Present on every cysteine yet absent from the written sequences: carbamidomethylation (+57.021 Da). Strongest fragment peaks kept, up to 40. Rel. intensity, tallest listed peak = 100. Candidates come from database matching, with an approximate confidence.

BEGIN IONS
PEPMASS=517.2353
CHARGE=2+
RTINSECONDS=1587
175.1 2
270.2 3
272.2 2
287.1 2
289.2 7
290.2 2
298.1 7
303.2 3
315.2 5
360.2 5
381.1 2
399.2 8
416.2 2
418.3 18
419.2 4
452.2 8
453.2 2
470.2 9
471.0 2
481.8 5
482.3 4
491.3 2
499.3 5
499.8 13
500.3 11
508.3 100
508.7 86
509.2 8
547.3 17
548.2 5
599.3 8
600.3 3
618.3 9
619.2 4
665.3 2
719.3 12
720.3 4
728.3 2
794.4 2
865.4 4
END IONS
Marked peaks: y1 175.1, y2-NH3 272.2, a2 287.1, y2 289.2, b2-NH3 298.1, b2 315.2, y6(2+) 360.2, b3-NH3 399.2, b3 416.2, y3 418.3, y3 isotope 419.2, b4-NH3 470.2, b4-NH3 isotope 471.0, p-H2O(2+) 508.3, y4 547.3, y4 isotope 548.2, b5-NH3 599.3, y5 618.3, y5 isotope 619.2, y6 719.3, y6 isotope 720.3, b6-NH3 728.3
Proposed sequence: QWTAEENR
Certainty: 99%
Chemical formula: C43H64N14O16; Calculated mass: 1032.4625 Da; Precursor mass error: -6.2 ppm; Intensity explained: 59%; Source protein: Acyl-[acyl-carrier-protein] desaturase (AB1Y20_017947, A0AB34JQP6); Taxon: Prymnesium parvum; Measured neutral mass: 1032.456 Da; Residues the ladder does not order: Q1-W2

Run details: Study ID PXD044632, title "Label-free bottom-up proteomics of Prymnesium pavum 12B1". Taxonomy: Prymnesium parvum. Cleavage enzyme: trypsin. For these measurements the instrument was Orbitrap Fusion and fragmentation was done by CID. Expect fragment mass errors of up to 0.5 m/z.